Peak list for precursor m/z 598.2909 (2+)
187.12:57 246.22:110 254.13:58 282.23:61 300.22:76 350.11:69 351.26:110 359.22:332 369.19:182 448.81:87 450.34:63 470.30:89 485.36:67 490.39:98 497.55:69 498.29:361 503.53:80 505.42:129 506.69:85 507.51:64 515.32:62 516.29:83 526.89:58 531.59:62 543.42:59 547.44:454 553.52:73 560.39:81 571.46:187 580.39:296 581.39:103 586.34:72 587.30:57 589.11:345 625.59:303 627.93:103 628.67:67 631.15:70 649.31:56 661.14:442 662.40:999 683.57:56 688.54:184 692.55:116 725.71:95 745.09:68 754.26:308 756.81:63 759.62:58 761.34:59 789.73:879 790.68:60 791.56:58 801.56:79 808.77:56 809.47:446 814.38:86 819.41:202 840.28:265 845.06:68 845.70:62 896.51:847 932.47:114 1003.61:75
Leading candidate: EGISFDGMLAR [confident]
Modifications: none
Chemical formula: C51H82N14O17S
Calculated monoisotopic mass: 1194.5703 Da
Precursor mass error: -2.6 ppm
Matched intensity: 45%
Cleavages seen: 8 of 10
Residues the ladder does not order: E1-G2, A10-R11
Fragment assignments:
187.12 57 b2
246.22 110 y2
254.13 58 unassigned
282.23 61 b3-H2O
300.22 76 b3
350.11 69 unassigned
351.26 110 unassigned
359.22 332 y3
369.19 182 b4-H2O
448.81 87 y8++
450.34 63 unassigned
470.30 89 unassigned
485.36 67 unassigned
490.39 98 y4
497.55 69 unassigned
498.29 361 unassigned
503.53 80 unassigned
505.42 129 y9++
506.69 85 unassigned
507.51 64 unassigned
515.32 62 unassigned
516.29 83 b5-H2O
526.89 58 unassigned
531.59 62 unassigned
543.42 59 unassigned
547.44 454 y5
553.52 73 unassigned
560.39 81 unassigned
571.46 187 unassigned
580.39 296 unassigned
581.39 103 unassigned
586.34 72 unassigned
587.30 57 unassigned
589.11 345 precursor-H2O++
625.59 303 unassigned
627.93 103 unassigned
628.67 67 unassigned
631.15 70 unassigned
649.31 56 b6
661.14 442 unassigned
662.40 999 y6
683.57 56 unassigned
688.54 184 unassigned
692.55 116 unassigned
725.71 95 unassigned
745.09 68 unassigned
754.26 308 unassigned
756.81 63 unassigned
759.62 58 unassigned
761.34 59 unassigned
789.73 879 unassigned
790.68 60 unassigned
791.56 58 unassigned
801.56 79 unassigned
808.77 56 unassigned
809.47 446 y7
814.38 86 unassigned
819.41 202 b8-H2O
840.28 265 unassigned
845.06 68 unassigned
845.70 62 unassigned
896.51 847 y8
932.47 114 b9-H2O
1003.61 75 b10-H2O

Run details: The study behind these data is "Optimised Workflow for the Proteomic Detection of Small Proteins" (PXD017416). The sample was sourced from Bacillus subtilis subsp. subtilis str. 168. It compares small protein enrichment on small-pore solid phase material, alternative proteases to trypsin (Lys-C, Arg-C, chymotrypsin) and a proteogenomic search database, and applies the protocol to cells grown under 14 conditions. The sample: strain: 168 trp+; material: cells; extract: trypsin digest; method: LTQ Orbitrap Elite, CID. Peptides were generated by digestion with trypsin. The fragments were produced by CID. Fragment m/z values are accurate only to about 0.5.